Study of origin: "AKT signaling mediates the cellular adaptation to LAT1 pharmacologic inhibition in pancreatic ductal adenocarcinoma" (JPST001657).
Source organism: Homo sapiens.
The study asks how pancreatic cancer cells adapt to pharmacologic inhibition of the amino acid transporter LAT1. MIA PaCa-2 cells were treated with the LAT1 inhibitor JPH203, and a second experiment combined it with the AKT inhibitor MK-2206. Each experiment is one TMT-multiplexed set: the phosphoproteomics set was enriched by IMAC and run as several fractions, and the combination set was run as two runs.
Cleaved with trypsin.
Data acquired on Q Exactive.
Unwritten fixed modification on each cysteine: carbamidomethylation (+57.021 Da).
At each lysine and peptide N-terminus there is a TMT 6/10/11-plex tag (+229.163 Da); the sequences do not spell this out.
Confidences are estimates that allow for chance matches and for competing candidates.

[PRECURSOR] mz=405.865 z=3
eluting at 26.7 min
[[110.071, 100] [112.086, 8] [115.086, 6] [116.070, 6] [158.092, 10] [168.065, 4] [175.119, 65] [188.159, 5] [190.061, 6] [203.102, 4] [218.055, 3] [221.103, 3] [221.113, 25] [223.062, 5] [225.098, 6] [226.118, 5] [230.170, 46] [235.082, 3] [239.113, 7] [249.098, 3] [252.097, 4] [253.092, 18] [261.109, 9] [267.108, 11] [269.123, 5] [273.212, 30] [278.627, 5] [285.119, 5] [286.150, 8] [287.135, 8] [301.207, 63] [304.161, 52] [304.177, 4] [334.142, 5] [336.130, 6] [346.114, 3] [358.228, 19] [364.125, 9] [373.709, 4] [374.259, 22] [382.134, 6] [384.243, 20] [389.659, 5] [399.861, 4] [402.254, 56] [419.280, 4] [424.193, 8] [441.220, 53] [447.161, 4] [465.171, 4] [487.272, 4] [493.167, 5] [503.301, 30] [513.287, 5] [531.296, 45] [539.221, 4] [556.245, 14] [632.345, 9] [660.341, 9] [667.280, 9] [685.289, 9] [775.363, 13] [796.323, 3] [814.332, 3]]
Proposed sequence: ATEEDHER - 0.99
PTMs: only the fixed ones; Monoisotopic mass: 1214.5730 Da; Intensity explained: 86%; Bond coverage: 7 of 7; Taxon: Homo sapiens; Observed mass: 1214.573 Da; Order taken from the database: none
Peak assignments: Imm-H 110.071, y1 175.119, b1 301.207, b2 402.254, y3 441.220, y2 304.161, whole tag 230.170, b3 531.296, a1 273.212, a3 503.301, y3^2+ 221.113, a2 374.259, b2-H2O 384.243, int(DH) 253.092, y4 556.245, b5 775.363, int(HE) 267.108, y1-NH3 158.092, y5-H2O 667.280, y5 685.289, a4 632.345, int(EDH-H2O) 364.125, b4 660.341, Imm-R-NH3 112.086, y2-NH3 287.135, y3-NH3 424.193, y2-H2O 286.150, int(HE-CO) 239.113, int(DH-CO) 225.098, int(EDH) 382.134, y5-H2O^2+ 334.142, b3-H2O 513.287, y4^2+ 278.627, y4-NH3 539.221, precursor-H2O^3+ 399.861, int(HE-H2O) 249.098, y6-H2O 796.323, y6 814.332